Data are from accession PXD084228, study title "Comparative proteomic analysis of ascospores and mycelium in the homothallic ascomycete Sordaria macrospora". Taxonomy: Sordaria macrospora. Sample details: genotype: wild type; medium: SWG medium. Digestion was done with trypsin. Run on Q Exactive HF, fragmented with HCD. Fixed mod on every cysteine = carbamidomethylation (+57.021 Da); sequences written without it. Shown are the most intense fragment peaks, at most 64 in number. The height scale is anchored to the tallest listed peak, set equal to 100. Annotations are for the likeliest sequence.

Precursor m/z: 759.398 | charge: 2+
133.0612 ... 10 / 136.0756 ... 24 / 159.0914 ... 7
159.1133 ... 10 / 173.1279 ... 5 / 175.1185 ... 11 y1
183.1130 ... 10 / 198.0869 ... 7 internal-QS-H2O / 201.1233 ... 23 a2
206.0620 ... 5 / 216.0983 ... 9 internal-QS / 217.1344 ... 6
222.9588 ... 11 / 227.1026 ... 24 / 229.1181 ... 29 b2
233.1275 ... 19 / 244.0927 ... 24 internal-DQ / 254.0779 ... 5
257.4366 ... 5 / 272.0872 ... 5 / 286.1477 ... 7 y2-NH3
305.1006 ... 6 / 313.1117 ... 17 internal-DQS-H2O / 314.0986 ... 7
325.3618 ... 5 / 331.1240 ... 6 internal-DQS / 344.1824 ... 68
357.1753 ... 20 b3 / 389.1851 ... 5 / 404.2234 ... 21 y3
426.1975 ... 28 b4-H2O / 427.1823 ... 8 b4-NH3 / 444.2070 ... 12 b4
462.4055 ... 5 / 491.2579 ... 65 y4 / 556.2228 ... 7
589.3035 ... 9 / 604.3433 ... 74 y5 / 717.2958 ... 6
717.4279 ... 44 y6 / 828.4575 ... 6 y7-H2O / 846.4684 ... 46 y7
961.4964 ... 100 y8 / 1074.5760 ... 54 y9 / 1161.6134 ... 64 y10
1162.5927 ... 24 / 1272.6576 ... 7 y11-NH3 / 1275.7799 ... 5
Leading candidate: LDQSLDEILSTQR 99%
PTMs: none | Chemical formula: C63H108N18O25 | Bonds covered: 10 of 12 | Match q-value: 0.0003 | Protein match: RRM domain-containing protein (SMACR_02477, A0A8S8ZGJ9) | Location: 5-17 | Stretches of unproven order: L1-D2, T11-Q12